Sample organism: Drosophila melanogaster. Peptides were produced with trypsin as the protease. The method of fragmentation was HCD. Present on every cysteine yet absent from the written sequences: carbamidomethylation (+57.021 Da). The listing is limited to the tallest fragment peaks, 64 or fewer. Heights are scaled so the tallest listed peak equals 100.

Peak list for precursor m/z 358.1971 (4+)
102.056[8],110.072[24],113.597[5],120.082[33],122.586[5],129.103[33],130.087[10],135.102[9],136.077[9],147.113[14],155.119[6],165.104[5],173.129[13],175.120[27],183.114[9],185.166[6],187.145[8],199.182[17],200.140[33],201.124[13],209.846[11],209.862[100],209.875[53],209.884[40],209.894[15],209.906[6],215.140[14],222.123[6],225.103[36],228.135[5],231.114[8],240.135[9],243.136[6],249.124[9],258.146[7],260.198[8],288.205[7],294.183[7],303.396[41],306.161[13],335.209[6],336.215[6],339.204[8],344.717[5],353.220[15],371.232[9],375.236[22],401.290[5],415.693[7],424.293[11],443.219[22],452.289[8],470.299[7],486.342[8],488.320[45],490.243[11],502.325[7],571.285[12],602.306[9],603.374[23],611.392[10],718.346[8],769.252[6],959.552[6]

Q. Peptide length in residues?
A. It contains 11 residues.

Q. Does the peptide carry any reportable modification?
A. None.

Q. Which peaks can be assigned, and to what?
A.
- 102.056: a1
- 110.072: H immonium
- 120.082: F immonium
- 175.120: y1
- 240.135: b2-18
- 258.146: b2
- 306.161: y2
- 353.220: b3-18
- 371.232: b3
- 443.219: y3
- 452.289: b4-18
- 470.299: b4
- 571.285: y4
- 718.346: y5

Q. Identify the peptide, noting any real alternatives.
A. EKLVIEFQHMR
Confidence: 99%